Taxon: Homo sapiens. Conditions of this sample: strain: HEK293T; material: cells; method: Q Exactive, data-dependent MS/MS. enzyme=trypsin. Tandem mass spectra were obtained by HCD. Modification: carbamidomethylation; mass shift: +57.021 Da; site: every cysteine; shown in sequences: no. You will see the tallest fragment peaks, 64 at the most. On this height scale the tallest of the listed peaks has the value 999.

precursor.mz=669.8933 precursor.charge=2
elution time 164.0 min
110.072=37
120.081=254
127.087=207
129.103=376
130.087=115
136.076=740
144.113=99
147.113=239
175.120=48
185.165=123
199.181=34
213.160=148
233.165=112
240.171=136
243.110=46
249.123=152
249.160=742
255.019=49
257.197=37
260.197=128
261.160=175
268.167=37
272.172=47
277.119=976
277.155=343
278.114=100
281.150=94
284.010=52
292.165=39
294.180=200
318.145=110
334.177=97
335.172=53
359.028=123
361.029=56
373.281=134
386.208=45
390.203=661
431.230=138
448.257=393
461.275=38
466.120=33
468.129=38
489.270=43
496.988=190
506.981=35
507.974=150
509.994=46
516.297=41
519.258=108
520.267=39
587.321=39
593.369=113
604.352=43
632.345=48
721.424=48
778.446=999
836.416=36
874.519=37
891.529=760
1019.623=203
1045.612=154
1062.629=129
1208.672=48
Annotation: 147.113 is y1 +K, 260.197 is y2 +I, 373.281 is y3 +L, 593.369 is y5 +GY, 721.424 is y6 +Q, 778.446 is y7 +G, 891.529 is y8 +I, 1062.629 is y9 +K(carb), 277.155 is b2 +IY, 448.257 is b3 +K(carb), 129.103 is y1-H2O, 130.087 is y1-NH3, 1045.612 is y9-NH3, 1208.672 is y10-NH3, 431.230 is b3-NH3, 249.160 is a2, 243.110 is internal-GQG, 334.177 is internal-GYL, 335.172 is internal-YK(carb), 136.076 is imm. Y
Top hit: IYK(carb)IGQGYLIK [very likely, 90%] or (carb)-IYKIGQGYLIK [long shot, 10%]
Mods: carbamylation on K3 | Calculated mass: 1337.7707 Da | Bond coverage: 8 of 10 | Source protein: Large ribosomal subunit protein uL3 (RPL3, P39023) | Position in protein: 284-294 | Taxon: Homo sapiens | Measured neutral mass: 1337.772 Da | Order taken from the database: I1-Y2, G7-Y8